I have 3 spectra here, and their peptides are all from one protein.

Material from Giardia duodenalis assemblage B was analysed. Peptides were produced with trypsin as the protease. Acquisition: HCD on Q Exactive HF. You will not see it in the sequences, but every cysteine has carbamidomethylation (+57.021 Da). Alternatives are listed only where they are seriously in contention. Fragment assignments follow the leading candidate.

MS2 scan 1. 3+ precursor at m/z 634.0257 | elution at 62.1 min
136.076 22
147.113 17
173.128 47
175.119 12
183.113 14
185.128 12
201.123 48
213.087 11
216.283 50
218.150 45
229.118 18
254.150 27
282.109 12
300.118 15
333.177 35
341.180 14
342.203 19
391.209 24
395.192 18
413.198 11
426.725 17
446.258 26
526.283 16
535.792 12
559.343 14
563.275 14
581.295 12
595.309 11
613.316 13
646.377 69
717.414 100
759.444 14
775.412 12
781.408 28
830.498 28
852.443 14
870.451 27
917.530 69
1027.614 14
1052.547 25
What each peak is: {"147.11": "y1", "185.13": "internal AI", "201.12": "y2-17", "213.09": "internal PD", "218.15": "y2", "229.12": "internal LD", "282.11": "internal PDS-18", "300.12": "internal PDS", "333.18": "y3", "342.20": "internal ILD", "395.19": "b4-18", "413.20": "b4", "446.26": "y4", "526.28": "b5", "559.34": "y5", "595.31": "b6-18", "613.32": "b6", "646.38": "y6", "717.41": "y7", "781.41": "b8-18", "830.50": "y8", "852.44": "b9-18", "870.45": "b9", "917.53": "y9", "1052.55": "b11-18"}
Match: LPDSISVSAISLASILDAK
Conf.: 99%

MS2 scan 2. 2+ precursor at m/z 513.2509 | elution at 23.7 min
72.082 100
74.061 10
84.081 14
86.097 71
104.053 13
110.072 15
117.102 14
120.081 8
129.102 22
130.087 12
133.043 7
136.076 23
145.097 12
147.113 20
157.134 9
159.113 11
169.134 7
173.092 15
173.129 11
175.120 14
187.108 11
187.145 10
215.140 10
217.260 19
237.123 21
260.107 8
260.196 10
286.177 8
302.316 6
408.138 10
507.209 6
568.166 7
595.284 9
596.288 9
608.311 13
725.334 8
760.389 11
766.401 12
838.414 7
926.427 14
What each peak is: {"72.08": "imm V", "84.08": "imm K-17", "86.10": "imm L/I", "129.10": "y1-18", "130.09": "y1-17", "133.04": "imm C(cam)", "136.08": "imm Y", "147.11": "y1", "260.11": "b2", "260.20": "y2", "408.14": "internal DEY", "507.21": "internal DEYV", "766.40": "y6", "926.43": "y7"}
Match: VCDEYVIK
Conf.: 99%

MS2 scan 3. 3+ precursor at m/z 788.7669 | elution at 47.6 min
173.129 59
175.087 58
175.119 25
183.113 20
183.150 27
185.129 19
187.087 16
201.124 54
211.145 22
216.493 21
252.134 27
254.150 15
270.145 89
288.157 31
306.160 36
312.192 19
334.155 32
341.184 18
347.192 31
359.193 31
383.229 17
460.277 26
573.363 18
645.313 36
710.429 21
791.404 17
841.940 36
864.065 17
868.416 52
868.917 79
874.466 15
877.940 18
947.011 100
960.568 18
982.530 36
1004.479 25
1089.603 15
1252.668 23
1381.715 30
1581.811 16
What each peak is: {"173.13": "a2", "183.11": "b2-18", "183.15": "internal PL-28", "185.13": "internal IA", "201.12": "b2", "211.15": "internal PL", "270.15": "b3-18", "288.16": "b3", "312.19": "internal PLT", "347.19": "y3", "359.19": "internal SSIA", "383.23": "b4-18", "460.28": "y4", "573.36": "y5", "710.43": "y6", "841.94": "y14^2", "947.01": "y16^2", "960.57": "y8", "982.53": "y17^2", "1089.60": "y9", "1252.67": "y10", "1381.72": "y11", "1581.81": "y13"}
Match: LSSIAPLTSLEYEHLHLLAEK
Conf.: 99%

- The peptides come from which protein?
  Pyruvate kinase (QR46_2469, A0A132NTY8).

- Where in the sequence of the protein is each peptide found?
  LSSIAPLTSLEYEHLHLLAEK (219-239), LPDSISVSAISLASILDAK (427-445), VCDEYVIK (505-512).

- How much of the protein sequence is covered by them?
  48 of 665 amino acid residues (7%).